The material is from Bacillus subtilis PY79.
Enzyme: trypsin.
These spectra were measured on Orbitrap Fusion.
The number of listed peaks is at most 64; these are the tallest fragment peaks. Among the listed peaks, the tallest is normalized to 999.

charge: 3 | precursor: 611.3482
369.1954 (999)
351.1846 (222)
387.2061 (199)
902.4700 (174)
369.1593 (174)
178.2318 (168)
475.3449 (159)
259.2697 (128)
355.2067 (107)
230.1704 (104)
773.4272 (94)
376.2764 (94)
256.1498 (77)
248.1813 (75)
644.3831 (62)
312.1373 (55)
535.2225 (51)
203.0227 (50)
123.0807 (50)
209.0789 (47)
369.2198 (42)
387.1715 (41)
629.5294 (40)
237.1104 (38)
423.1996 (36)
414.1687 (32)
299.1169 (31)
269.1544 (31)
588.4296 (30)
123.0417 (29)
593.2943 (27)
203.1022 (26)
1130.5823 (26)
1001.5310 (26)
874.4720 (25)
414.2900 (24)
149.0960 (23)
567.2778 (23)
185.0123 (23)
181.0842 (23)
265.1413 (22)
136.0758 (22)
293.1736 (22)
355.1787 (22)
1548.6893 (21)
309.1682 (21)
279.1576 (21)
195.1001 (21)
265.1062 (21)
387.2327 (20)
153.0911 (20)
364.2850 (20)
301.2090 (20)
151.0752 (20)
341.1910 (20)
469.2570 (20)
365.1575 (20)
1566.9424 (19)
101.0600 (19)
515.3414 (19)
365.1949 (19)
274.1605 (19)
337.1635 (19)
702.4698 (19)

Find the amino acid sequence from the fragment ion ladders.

For the precursor at m/z 611.3482 in charge state 3+, the neutral mass is 1831.023 Da.

The y ions, taken from the C-terminus, build up from water plus a proton (19.018):
y1 376.2764: +357.2586 = K(+229.16)
y2 475.3449: +99.0685 = V
y3 588.4296: +113.0847 = L/I
y4 702.4698: +114.0402 = N
From the final y ion to the whole peptide (MH+): 1129.56 = an unread stretch

b series, N-terminal residue first, counted from a proton (1.007):
b1 301.2090: +300.2017 = A with the terminal +229.16
b2 414.2900: +113.0810 = L/I
b3 515.3414: +101.0514 = T
b4 644.3831: +129.0417 = E
b5 773.4272: +129.0441 = E
b6 902.4700: +129.0428 = E
b7 1001.5310: +99.0610 = V
b8 1130.5823: +129.0513 = E

It matches (tmt)-ALTEEEVENIVK(tmt), which is 1831.034 Da by calculation. The masses do not tell L from I, so that choice is not read from the ladders.

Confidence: 0.90
Annotated peaks: {"902.47": "b6", "475.34": "y2", "230.17": "tag ion", "773.43": "b5", "376.28": "y1", "644.38": "b4", "588.43": "y3", "1130.58": "b8", "1001.53": "b7", "874.47": "a6", "414.29": "b2", "301.21": "b1", "515.34": "b3", "702.47": "y4"}